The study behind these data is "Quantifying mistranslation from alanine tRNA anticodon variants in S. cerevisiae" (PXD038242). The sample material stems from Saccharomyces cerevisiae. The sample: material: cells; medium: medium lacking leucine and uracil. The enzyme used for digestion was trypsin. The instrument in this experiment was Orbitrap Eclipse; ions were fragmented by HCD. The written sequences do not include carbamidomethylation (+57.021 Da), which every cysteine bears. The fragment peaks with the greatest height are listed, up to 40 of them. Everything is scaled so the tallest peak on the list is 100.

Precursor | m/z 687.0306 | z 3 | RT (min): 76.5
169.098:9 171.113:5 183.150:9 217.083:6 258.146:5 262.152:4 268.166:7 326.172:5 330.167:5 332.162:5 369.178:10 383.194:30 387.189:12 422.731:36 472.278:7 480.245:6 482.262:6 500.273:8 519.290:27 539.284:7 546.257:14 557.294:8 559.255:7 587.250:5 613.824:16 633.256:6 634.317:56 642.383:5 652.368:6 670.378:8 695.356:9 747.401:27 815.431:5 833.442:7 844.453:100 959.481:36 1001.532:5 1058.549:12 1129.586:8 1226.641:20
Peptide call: GISELGIYPAVDPLDSK(ac)SR (prob. 99%)
Molecular formula: C91H147N23O31
Mass error: +3.2 ppm
Bond coverage: 15 of 18
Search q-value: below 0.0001
Protein's organism: Saccharomyces cerevisiae
Observed mass: 2058.070 Da
Stretches of unproven order: G1-I2, S16-K17, S18-R19
Interpreted peaks:
169.098 9 int PA
171.113 5 b2
183.150 9 unknown
217.083 6 int SE
258.146 5 b3
262.152 4 y2
268.166 7 int PAV
326.172 5 int DPL
330.167 5 int ISE
332.162 5 int YPA
369.178 10 b4-H2O
383.194 30 int PAVD
387.189 12 b4
422.731 36 y7 2+
472.278 7 a5
480.245 6 y8 2+
482.262 6 b5-H2O
500.273 8 b5
519.290 27 y4
539.284 7 b6-H2O
546.257 14 unknown
557.294 8 b6
559.255 7 unknown
587.250 5 unknown
613.824 16 y11 2+
633.256 6 unknown
634.317 56 y5
642.383 5 a7
652.368 6 b7-H2O
670.378 8 b7
695.356 9 y12 2+
747.401 27 y6
815.431 5 b8-H2O
833.442 7 b8
844.453 100 y7
959.481 36 y8
1001.532 5 b10
1058.549 12 y9
1129.586 8 y10
1226.641 20 y11